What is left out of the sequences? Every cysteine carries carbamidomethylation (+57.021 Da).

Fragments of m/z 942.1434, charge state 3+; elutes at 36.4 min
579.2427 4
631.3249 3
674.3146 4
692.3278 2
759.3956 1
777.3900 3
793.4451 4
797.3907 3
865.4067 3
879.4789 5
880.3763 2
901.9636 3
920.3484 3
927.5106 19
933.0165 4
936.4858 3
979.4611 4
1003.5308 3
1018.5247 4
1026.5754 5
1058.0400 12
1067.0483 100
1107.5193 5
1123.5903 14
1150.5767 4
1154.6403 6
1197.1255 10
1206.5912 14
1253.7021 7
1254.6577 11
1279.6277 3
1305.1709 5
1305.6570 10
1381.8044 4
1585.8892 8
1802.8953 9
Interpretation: TNTDFLPYN[Deamidated]GDGFKVQVPAKWNPSK
Match confidence: 0.95
Modified residues: deamidation on N9
Chemical formula: C130H190N32O39
Calculated mass: 2823.3868 Da
Precursor error: +7.6 ppm
Cleavages seen: 14 of 24
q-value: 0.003
Organism: Arabidopsis thaliana
Stretches of unproven order: T1-N2, Y8-N9, G10-D11, G12-F13, P18-K20, W21-K25
Annotation: 631.3249 -> y5+, 927.5106 -> y8+, 1026.5754 -> y9+, 1154.6403 -> y10+, 1253.7021 -> y11+, 1381.8044 -> y12+, 1585.8892 -> y14+, 793.4451 -> y14++, 879.4789 -> y16++, 1018.5247 -> y18++, 1067.0483 -> y19++, 1123.5903 -> y20++, 1197.1255 -> y21++, 1254.6577 -> y22++, 1305.1709 -> y23++, 579.2427 -> b5+, 692.3278 -> b6+, 1058.0400 -> y19-H2O++, 674.3146 -> b6-H2O+

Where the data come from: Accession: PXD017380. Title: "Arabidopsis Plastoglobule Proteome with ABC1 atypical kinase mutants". The sample is from Arabidopsis thaliana. Experimental condition: strain: Col-0; time: 2.5 weeks growth; medium: soil, 16 hour photoperiod. The proteins had been digested by trypsin. The experiment used Q Exactive as its mass spectrometer.